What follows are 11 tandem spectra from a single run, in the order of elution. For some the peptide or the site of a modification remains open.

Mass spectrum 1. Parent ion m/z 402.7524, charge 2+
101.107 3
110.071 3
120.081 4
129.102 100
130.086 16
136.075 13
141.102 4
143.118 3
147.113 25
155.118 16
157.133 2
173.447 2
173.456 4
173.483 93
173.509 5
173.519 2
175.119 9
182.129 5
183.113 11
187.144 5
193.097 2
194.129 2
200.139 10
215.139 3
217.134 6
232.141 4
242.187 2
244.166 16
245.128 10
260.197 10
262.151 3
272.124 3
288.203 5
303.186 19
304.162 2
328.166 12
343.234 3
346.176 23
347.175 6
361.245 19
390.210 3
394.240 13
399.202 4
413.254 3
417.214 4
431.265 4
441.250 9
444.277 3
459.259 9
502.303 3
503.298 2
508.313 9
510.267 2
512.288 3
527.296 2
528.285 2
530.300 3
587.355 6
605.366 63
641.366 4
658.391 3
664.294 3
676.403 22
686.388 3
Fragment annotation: a1 101.11 | immonium F 120.08 | y1-18 129.10 | y1-17 130.09 | y1 147.11 | b2-18 182.13 | b2-17 183.11 | b2 200.14 | y2-18 242.19 | y2 260.20 | y5^2 303.19 | internal-PFT-18 328.17 | y3-18 343.23 | internal-PFT 346.18 | y3 361.25 | parent-17^2 394.24 | internal-APFT 417.21 | internal-PFTL 459.26 | y4 508.31 | b5-18 527.30 | b5-17 528.29 | y5-18 587.36 | y5 605.37 | b6-17 641.37 | b6 658.39 | y6 676.40
Possible sequences:
  KAPFTLK - 99%
Share of listed intensity explained: 60%
Cleavages seen: 6 of 6
Measured neutral mass: 803.490 Da
Residues the ladder does not order: none

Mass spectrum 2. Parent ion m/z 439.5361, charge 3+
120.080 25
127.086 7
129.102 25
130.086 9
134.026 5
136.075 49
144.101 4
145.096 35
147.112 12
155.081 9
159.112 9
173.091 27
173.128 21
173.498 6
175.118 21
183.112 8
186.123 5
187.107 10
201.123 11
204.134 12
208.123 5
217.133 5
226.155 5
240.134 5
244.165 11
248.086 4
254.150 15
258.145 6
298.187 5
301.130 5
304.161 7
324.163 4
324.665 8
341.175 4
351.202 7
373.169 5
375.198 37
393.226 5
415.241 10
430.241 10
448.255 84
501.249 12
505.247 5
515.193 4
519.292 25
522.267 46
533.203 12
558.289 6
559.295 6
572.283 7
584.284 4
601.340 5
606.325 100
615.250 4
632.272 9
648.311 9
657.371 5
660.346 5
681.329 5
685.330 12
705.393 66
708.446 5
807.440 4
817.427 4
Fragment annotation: immonium F 120.08 | a1 134.03 | immonium Y 136.08 | y1 175.12 | y2 304.16 | y3 375.20 | b4-18 515.19 | y4 522.27 | b4 533.20 | b5-17 615.25 | b5 632.27 | y5 685.33
Possible sequences:
  C[+58.0055]NKEVYFAER - 99%
Share of listed intensity explained: 25%
Cleavages seen: 6 of 9
Measured neutral mass: 1315.586 Da
Residues the ladder does not order: C1-E4

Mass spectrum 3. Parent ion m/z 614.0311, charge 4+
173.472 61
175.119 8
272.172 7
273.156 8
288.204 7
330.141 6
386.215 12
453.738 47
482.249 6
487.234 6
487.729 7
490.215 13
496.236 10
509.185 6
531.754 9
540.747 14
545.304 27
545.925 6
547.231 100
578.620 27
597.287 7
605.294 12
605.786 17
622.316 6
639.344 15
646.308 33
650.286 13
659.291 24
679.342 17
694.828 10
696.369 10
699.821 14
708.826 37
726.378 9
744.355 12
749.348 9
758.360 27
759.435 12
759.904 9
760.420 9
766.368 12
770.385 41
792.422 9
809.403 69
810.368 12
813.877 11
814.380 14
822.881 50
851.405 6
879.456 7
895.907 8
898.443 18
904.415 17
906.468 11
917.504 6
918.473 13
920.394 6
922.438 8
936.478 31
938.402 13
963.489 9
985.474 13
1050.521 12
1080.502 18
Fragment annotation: y1 175.12 | y2 272.17 | y3 386.22 | y4 547.23 | b11-18^2 650.29 | b11^2 659.29 | b12-18^2 699.82 | b12^2 708.83 | b13-18^2 749.35 | b13^2 758.36 | b14-18^2 813.88 | b14-18^2 13C 814.38 | b14^2 822.88 | b15-17^2 895.91 | b15^2 904.42 | y7-18 920.39 | y7 938.40
Possible sequences:
  ETQKGEYQHSEVVEYVC[+58.0055]NPR - 90%
Share of listed intensity explained: 34%
Cleavages seen: 9 of 19
Measured neutral mass: 2452.095 Da
Residues the ladder does not order: E1-E11

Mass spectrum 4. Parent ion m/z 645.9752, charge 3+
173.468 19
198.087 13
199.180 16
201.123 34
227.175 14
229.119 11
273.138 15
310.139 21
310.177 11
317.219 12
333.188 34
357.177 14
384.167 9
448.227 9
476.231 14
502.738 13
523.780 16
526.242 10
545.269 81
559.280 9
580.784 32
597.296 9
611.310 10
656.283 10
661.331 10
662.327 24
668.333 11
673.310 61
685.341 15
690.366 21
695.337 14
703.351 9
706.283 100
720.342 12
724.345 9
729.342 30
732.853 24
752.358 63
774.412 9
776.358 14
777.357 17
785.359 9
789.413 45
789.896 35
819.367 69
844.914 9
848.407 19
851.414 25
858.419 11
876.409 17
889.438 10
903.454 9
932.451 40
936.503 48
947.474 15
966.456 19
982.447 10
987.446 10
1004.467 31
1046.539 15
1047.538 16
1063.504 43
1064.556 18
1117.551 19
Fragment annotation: a2 201.12 | b2 229.12 | y5^2 273.14 | y3 333.19 | b8^2 502.74 | y5 545.27 | b9^2 559.28 | y6 706.28 | b6 729.34 | y7 819.37 | b7 876.41 | y8 932.45 | b8-17 987.45 | b8 1004.47 | b9 1117.55
Possible sequences:
  DLKQEDFQLLC[+58.0055]PDGTR - 99%
Share of listed intensity explained: 36%
Cleavages seen: 8 of 15
Measured neutral mass: 1934.904 Da
Residues the ladder does not order: D1-L2, K3-D6, P12-D13, G14-R16

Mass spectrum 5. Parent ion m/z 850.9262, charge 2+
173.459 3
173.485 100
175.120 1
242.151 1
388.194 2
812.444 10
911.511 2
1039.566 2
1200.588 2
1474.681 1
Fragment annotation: y1 175.12 | b3 388.19 | y7 812.44 | y8 911.51 | y9 1039.57 | y10 1200.59 | y12 1474.68
Possible sequences:
  IIC[+58.0055]LC[+58.0055]QVPQNIANR - 99%
Share of listed intensity explained: 16%
Cleavages seen: 7 of 13
Measured neutral mass: 1699.838 Da
Residues the ladder does not order: P8-N13

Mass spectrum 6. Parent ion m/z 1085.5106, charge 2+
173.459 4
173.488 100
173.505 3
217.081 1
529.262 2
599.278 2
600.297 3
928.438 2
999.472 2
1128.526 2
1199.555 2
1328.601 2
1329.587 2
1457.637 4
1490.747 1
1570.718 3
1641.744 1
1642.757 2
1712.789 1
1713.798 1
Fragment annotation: b2 217.08 | b5 529.26 | y5 599.28 | b6 600.30 | y8 928.44 | y9 999.47 | y10 1128.53 | y11 1199.56 | y12 1328.60 | y13 1457.64 | y14 1570.72 | y15 1641.74 | y15 13C 1642.76 | y16 1712.79 | y16 13C 1713.80
Possible sequences:
  SEIQAALEEAEASLEHEEGK - 50%
  SELQAALEEAEASLEHEEGK - 50%
Measured neutral mass: 2169.007 Da

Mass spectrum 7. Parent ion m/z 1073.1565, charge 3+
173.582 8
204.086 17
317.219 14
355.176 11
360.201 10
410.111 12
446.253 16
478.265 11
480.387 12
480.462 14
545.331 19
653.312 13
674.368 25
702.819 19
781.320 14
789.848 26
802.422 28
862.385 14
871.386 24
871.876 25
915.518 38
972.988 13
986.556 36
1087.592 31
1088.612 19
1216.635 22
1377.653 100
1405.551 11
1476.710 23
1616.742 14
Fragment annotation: y3 317.22 | y4 446.25 | y5 545.33 | y6 674.37 | b15-17^2 781.32 | b15^2 789.85 | y7 802.42 | b16-18^2 862.39 | b16^2 871.39 | y8 915.52 | y9 986.56 | y10 1087.59 | y11 1216.64 | y12 1377.65 | y13 1476.71
Possible sequences:
  SSPSFSSLHYQDAGNYVC[+58.0055]ETALQEVEGLK - 90%
Share of listed intensity explained: 68%
Cleavages seen: 12 of 28
Measured neutral mass: 3216.448 Da
Residues the ladder does not order: S1-N15, G27-K29

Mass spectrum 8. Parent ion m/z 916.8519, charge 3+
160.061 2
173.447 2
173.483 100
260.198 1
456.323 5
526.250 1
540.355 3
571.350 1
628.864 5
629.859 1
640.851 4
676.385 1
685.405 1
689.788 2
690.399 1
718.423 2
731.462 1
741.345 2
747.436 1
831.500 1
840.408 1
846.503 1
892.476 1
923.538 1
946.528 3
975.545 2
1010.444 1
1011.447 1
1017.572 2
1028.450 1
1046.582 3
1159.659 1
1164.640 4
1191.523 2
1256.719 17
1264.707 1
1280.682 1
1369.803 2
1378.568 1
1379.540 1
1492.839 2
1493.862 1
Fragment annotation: b5 540.36 | y12^2 628.86 | b12^2 640.85 | y13^2 685.41 | y8 846.50 | b9 923.54 | y9 975.55 | y10 1046.58 | y11 1159.66 | y12 1256.72 | b12 1280.68 | y13 1369.80 | b14 1492.84
Possible sequences:
  LAQKVPTANLEDVLPLAEDVATILSK - 90%
Share of listed intensity explained: 23%
Cleavages seen: 9 of 25
Measured neutral mass: 2747.534 Da
Residues the ladder does not order: L1-V5, P6-N9, L10-D12, D19-K26

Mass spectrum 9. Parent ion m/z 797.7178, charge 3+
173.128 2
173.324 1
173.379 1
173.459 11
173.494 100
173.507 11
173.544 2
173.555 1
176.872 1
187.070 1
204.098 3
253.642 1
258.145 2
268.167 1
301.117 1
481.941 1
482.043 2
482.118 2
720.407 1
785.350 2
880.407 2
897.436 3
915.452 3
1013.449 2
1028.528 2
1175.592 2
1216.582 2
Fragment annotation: a2 173.13 | y2-17 187.07 | y2 204.10 | b3 258.15 | y3-18 301.12 | b9-18 897.44 | b9 915.45 | b10 1028.53 | b11 1175.59
Possible sequences:
  SLGLSDDNIIFPVAIDQC[+58.0055]IDGQ - 60%
  other - 40%
Measured neutral mass: 2390.132 Da

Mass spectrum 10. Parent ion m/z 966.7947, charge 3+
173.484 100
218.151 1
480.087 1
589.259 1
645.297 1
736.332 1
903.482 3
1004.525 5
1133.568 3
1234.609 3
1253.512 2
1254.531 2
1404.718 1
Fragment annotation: y2 218.15 | b5 589.26 | b6 736.33 | y9 903.48 | y10 1004.53 | y11 1133.57 | y12 1234.61 | b10 1253.51 | y14 1404.72
Possible sequences:
  FDPTQFQDC[+58.0055]IIQGLTETGTDLEAVAK - 90%
Share of listed intensity explained: 17%
Cleavages seen: 9 of 25
Measured neutral mass: 2897.362 Da
Residues the ladder does not order: F1-Q5, Q7-I10, I11-Q12, G13-L14, G18-V24, A25-K26

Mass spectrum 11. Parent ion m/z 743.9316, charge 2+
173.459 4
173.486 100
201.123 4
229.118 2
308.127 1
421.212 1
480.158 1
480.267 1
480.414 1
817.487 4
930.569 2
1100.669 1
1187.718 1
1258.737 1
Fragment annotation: a2 201.12 | b2 229.12 | y2 308.13 | y3 421.21 | y7 817.49 | y8 930.57 | y10 1100.67 | y11 1187.72 | y12 1258.74
Possible sequences:
  DIASGLIGLLLIC[+58.0055]K - 90%
Share of listed intensity explained: 14%
Cleavages seen: 7 of 13
Measured neutral mass: 1485.849 Da
Residues the ladder does not order: D1-I2, G5-L6, G8-L11, C13-K14

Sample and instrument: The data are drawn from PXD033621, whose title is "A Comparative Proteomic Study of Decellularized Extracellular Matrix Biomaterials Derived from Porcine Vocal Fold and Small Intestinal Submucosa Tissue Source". In terms of species, the sample is from Sus scrofa. Sample conditions: material: vocal fold; treatment: native (not decellularized). Proteins were cut into peptides with trypsin. The mass spectrometer used for acquisition was Orbitrap Fusion.